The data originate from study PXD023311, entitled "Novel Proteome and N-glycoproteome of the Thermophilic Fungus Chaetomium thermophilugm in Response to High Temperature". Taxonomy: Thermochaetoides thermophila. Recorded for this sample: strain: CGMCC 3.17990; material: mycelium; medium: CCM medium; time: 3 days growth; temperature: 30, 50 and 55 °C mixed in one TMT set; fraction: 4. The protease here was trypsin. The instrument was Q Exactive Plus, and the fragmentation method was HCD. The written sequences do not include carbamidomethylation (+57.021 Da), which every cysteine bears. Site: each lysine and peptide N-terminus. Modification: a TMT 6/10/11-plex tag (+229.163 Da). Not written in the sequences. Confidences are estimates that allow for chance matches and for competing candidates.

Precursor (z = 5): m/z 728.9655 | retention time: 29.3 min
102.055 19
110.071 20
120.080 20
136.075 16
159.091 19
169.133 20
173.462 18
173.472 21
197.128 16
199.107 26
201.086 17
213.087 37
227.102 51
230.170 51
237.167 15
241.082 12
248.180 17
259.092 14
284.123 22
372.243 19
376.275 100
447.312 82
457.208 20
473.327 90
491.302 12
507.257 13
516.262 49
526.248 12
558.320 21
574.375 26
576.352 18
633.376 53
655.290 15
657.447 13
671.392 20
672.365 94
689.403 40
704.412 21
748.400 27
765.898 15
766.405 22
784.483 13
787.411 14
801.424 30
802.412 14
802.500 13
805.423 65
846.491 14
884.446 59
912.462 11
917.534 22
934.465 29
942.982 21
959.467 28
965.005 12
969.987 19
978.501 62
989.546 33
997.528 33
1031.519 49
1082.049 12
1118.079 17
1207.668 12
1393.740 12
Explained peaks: imm. E 102.055; imm. H 110.071; imm. W 159.091; int(PV-CO) 169.133; int(PV) 197.128; int(PE-CO) 199.107; int(AE) 201.086; int(PD) 213.087; int(PE) 227.102; intact tag 230.170; int(EE-H2O) 241.082; int(EE) 259.092; int(PEG) 284.123; b2 372.243; y1 376.275; y2 447.312; y8-H2O++ 507.257; y8++ 516.262; int(PVAEE) 526.248; b3 558.320; y3 576.352; y4 633.376; int(PVAEEE) 655.290; b4 672.365; y5 748.400; b11++ 765.898; b11++ 13C 766.405; y6-H2O 787.411; b12++ 801.424; y6 805.423; b6 884.446; y7 934.465; b15++ 942.982; b16-NH3++ 969.987; b16++ 978.501; b7 997.528; y8 1031.519; b9 1207.668; b10 1393.740
Possible sequences:
#1 AAWNPDLPLWHAPEGAPVAEEEPEGN(+0.98)GEAK | 99%
PTMs: deamidation on N26; Matched intensity: 70%; Bonds covered: 19 of 29; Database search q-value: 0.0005; Species: Chaetomium thermophilum; Order taken from the database: A1-A2, P5-D6, P8-L9, P13-G15, P17-E22